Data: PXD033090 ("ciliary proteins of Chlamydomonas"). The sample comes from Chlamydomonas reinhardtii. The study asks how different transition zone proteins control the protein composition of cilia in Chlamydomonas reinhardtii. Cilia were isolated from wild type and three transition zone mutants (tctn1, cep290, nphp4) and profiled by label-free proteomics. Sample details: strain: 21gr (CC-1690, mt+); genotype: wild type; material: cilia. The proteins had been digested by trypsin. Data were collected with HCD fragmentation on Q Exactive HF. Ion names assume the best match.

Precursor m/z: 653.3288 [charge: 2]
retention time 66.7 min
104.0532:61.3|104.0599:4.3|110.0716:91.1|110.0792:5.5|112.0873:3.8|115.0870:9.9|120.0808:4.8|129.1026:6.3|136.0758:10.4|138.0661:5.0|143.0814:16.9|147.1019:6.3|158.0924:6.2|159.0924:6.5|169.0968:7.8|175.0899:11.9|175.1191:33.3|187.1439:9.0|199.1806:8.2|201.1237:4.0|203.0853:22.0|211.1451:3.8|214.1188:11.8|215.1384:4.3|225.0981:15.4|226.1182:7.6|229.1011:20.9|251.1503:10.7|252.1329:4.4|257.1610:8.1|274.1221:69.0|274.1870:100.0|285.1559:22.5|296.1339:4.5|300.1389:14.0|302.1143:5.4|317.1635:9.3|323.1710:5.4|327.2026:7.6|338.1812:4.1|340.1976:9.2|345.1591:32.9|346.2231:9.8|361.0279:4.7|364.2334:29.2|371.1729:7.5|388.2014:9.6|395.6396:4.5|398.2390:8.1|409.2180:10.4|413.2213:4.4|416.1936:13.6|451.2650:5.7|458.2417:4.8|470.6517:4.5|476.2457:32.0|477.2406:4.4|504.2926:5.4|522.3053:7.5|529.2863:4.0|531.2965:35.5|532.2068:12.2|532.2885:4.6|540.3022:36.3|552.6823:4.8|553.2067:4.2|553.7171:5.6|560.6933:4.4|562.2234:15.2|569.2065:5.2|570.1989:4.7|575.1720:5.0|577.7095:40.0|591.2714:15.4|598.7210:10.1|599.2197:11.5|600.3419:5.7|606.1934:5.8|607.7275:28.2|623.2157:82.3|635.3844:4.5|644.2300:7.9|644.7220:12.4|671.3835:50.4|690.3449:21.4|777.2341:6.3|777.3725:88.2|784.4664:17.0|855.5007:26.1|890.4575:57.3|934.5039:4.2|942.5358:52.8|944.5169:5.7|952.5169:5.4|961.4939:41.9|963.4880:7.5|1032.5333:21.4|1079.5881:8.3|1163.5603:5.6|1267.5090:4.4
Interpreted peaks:
y1 +R 175.12
y2 +V 274.19
y4 +SD 476.25
y5 +D 591.27
y6 +V 690.34
y7 +S 777.37
y8 +L 890.46
y9 +A 961.49
y10 +A 1032.53
b2 +AA 143.08
b3 +M 274.12
b4 +A 345.16
b5 +A 416.19
y1-17 158.09
y2-17 257.16
a2 115.09
a4 317.16
a5 388.20
Imm-M 104.05
Imm-R-17 112.09
First choice: AAMAALSVDSDVR
Reliability: almost certain
Theoretical neutral mass: 1304.6395 Da
Error: +2.8 ppm
Explained intensity: 39%
Cleavages seen: 10 of 12
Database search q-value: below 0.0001
Source protein: SAM domain-containing protein (CHLRE_16g687966v5, A0A2K3CW66)
Position in protein: 339-351
Protein's organism: Chlamydomonas reinhardtii
Residues the ladder does not order: S10-D11